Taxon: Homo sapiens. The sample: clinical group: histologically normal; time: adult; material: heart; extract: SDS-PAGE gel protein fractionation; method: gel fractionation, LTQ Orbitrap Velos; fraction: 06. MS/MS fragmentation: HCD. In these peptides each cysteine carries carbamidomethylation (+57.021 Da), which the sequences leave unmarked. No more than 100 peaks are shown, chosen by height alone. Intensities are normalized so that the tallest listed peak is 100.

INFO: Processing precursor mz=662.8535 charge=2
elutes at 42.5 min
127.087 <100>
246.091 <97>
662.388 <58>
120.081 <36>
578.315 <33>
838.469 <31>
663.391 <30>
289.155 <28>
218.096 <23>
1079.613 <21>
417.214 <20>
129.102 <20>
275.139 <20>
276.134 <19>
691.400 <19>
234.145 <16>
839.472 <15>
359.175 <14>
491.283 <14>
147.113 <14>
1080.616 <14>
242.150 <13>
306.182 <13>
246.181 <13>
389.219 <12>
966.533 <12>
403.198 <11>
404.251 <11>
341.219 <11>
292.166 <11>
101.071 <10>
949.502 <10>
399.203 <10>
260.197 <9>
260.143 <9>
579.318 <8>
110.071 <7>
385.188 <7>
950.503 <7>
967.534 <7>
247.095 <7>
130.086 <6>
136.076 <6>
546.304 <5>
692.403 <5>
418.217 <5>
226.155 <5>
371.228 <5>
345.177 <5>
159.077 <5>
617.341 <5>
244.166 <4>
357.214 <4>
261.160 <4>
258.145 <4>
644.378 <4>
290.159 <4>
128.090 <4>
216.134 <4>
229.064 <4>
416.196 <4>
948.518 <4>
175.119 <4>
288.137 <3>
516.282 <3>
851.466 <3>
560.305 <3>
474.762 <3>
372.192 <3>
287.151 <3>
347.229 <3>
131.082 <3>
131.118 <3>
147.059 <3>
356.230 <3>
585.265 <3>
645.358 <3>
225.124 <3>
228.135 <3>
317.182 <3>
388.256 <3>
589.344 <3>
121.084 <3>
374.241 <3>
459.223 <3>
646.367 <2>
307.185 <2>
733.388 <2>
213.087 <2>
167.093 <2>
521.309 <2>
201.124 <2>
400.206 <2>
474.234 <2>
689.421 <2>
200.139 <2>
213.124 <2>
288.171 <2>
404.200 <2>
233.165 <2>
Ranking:
* [Carbamyl]-AMLQFISSGLSK, probability 0.99
Formula: C58H97N15O18S
Theoretical neutral mass: 1323.6857 Da
Mass error: +5.1 ppm
Bond coverage: 10 of 11
From protein: Aconitate hydratase, mitochondrial (ACO2, Q99798)
Residues: 106-117
Protein's organism: Homo sapiens
Precursor neutral mass: 1323.692 Da
Order not fixed by the main ion series: A1-M2
Ions assigned:
101.071 → imm. Q
120.081 → imm. F
121.084 → imm. F+i
129.102 → y1-H2O
130.086 → y1-NH3
147.113 → y1
201.124 → internal-IS
216.134 → y2-H2O
218.096 → a2
233.165 → internal-FI-CO
234.145 → y2
242.150 → internal-LQ
246.091 → b2
247.095 → b2+i
258.145 → internal-SGL
261.160 → internal-FI
276.134 → internal-QF
345.177 → internal-ISSG
347.229 → y3
359.175 → b3
389.219 → internal-LQF
404.251 → y4
474.762 → y9-H2O²⁺
491.283 → y5
560.305 → y6-H2O
578.315 → y6
579.318 → y6+i
691.400 → y7
692.403 → y7+i
838.469 → y8
839.472 → y8+i
948.518 → y9-H2O
949.502 → y9-NH3
950.503 → y9-NH3+i
966.533 → y9
967.534 → y9+i
1079.613 → y10
1080.616 → y10+i